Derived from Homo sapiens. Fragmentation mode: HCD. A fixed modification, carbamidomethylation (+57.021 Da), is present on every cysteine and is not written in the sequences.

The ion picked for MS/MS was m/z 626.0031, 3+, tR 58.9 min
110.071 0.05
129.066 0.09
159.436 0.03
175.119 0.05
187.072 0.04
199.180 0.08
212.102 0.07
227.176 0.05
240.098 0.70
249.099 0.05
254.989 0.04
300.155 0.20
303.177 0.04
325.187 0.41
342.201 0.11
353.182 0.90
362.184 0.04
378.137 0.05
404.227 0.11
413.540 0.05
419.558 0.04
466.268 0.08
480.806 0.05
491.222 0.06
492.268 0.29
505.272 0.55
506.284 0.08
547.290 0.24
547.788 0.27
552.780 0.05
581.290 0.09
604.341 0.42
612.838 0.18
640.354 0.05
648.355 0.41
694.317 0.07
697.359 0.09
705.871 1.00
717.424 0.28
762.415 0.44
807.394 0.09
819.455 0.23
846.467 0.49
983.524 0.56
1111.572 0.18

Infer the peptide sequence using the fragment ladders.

The 3+ precursor ion, m/z 626.0031, has neutral mass 1874.987 Da.

Here is the y series, read from the C-terminus and starting from water plus a proton (19.018):
y1 175.119: +156.101 = R
y2 303.177: +128.058 = Q
y3 404.227: +101.050 = T
y4 505.272: +101.045 = T
y5 604.341: +99.069 = V
y6 717.424: +113.083 = L/I
y7 846.467: +129.043 = E
y8 983.524: +137.057 = H
Going from the last y ion to the whole peptide (MH+): 892.47 = unidentified residues

b series, read from the N-terminus, starting from a proton (1.007):
b? 240.098: +239.091 = unidentified residues
b? 353.182: +113.084 = L/I
b? 466.268: +113.086 = L/I
b? 581.290: +115.022 = D

b 581.290 plus y 983.524 differs from the neutral mass plus two protons by 312.19 = a gap consistent with R + R

Result: <239.091>LLD<312.19>HELVTTQR, incomplete where a mass is shown. L is written for L/I.

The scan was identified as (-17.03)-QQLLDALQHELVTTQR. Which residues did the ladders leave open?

The gap of 239.091 is (-17.03)-QQ, calculated 239.091.
The gap of 312.19 is ALQ, calculated 312.180.
The peptide's calculated mass is 1874.985 Da.

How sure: 0.99
Fragment matches:
imm H	110.071
y1	175.119
int. DA	187.072
int. LL-CO	199.180
a2	212.102
int. LL	227.176
b2	240.098
int. LDA	300.155
y2	303.177
a3	325.187
int. LLD	342.201
b3	353.182
y3	404.227
b4	466.268
y8²⁺	492.268
y4	505.272
y9-H2O²⁺	547.290
y9-NH3²⁺	547.788
b5	581.290
y5	604.341
y10²⁺	612.838
y11²⁺	648.355
y12-NH3²⁺	697.359
y12²⁺	705.871
y6	717.424
y13²⁺	762.415
y7	846.467
y8	983.524